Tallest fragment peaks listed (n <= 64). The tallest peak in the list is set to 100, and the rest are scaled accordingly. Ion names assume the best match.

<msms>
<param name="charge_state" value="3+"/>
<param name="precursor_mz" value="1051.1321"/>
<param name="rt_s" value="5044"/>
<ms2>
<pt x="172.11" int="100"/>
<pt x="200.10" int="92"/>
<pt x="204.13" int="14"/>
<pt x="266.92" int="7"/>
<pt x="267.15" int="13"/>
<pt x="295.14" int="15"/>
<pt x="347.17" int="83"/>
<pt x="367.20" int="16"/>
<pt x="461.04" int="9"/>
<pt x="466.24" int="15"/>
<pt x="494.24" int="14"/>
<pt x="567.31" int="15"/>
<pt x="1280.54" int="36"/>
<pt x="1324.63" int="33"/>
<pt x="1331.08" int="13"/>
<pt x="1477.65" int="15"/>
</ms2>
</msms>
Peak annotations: 204.13: y2 +GK; 367.20: y3 +Y; 567.31: y5 +SL; 1324.63: y12; 200.10: b2 +(cam)-AA; 347.17: b3 +F; 494.24: b4 +F; 172.11: a2; 466.24: a4; 267.15: FF-CO internal; 295.14: FF internal
Peptide candidates:
1. (cam)-AAFFVTLDEDSHC(cam)YNPDDETSLSLYGK | low, 40%
Measured neutral mass: 3150.374 Da

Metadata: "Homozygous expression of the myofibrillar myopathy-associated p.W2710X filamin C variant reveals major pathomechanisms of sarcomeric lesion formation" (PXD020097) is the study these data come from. Sample origin: Mus musculus. Sample conditions: material: soleus muscle fiber sarcoplasm, laser-microdissected; extract: tryptic digest. The proteins underwent trypsin digestion. Source instrument: Q Exactive.